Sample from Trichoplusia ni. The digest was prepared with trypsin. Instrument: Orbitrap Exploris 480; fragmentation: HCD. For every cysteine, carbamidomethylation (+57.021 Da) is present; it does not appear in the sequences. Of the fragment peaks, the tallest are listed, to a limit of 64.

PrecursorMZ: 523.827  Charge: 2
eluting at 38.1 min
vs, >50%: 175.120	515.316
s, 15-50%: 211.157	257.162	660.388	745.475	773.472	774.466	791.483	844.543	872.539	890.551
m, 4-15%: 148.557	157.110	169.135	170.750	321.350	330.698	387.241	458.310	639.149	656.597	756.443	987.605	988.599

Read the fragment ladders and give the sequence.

Taking the precursor at m/z 523.827 with its charge of 2+, we get a neutral mass of 1045.639 Da.

y series, read from the C-terminus, beginning at water plus a proton (19.018):
y1 175.120: +156.102 = R
y? 458.310: +283.190 = a gap of unknown composition
y? 791.483: +333.173 = a gap of unknown composition
y? 890.551: +99.068 = V
From the last y ion up to MH+: 156.10 = R

From the N-terminus, the b series, with one proton (1.007) as its origin:
b? 660.388: +659.381 = a gap of unknown composition
b? 773.472: +113.084 = L/I
b? 872.539: +99.067 = V
From the end of the b ladder to the whole peptide (MH+, less water): 156.10 = R

Joining the ladders at b 660.388 and y 458.310: 71.04 = A

Reading, N- to C-terminus: RV[333.173 Da]ALVR (unresolved stretches are given as masses). L = Leu or Ile.

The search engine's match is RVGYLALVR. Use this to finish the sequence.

333.173 Da is GYL, whose residues add up to 333.169.
Whole peptide: calculated 1045.640 Da, measured 1045.639.

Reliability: firm, 99%
Fragment ions: y1 +R 175.120; y4 +ALV 458.310; y7 +GYL 791.483; y8 +V 890.551; b6 660.388; b6++ 330.698; b7 +L 773.472; b7++ 387.241; b8 +V 872.539; y1-H2O 157.110; y2-NH3 257.162; b7-NH3 756.443; a7 745.475; a8 844.543; parent-NH3++ 515.316